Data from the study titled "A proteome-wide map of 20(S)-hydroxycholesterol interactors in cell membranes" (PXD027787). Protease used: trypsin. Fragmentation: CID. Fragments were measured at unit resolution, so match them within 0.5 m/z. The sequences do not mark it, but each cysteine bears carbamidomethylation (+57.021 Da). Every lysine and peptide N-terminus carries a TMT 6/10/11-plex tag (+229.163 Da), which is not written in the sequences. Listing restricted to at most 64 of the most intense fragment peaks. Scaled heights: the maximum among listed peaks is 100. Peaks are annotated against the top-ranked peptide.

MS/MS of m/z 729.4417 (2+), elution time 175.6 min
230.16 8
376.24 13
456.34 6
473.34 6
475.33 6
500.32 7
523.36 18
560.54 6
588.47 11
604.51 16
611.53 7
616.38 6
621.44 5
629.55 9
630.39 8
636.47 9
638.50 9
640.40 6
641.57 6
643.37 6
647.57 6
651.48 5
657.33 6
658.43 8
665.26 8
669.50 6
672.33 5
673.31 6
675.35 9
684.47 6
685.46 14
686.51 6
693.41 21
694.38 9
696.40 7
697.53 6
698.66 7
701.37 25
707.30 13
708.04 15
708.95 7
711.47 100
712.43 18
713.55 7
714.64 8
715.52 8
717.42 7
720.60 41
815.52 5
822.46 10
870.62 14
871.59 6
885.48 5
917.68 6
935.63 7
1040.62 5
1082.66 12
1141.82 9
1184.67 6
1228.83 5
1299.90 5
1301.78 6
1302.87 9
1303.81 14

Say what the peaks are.
376.24: y1
523.36: y2
636.47: y3
870.62: y5
1040.62: y7
1141.82: y8
475.33: b3
588.47: b4
822.46: b6
935.63: b7
1082.66: b8
717.42: b5-H2O
917.68: b7-H2O
720.60: p-H2O++
871.59: y5 13C

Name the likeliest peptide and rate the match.
STGIFSIFK (98%)

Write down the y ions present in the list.
y1, y2, y3, y5, y7 and y8.

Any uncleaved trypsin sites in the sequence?
No site was missed.

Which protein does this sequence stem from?
Maestro heat-like repeat-containing protein family member 1 (Mroh1, E0CZ22), residues 717 to 725.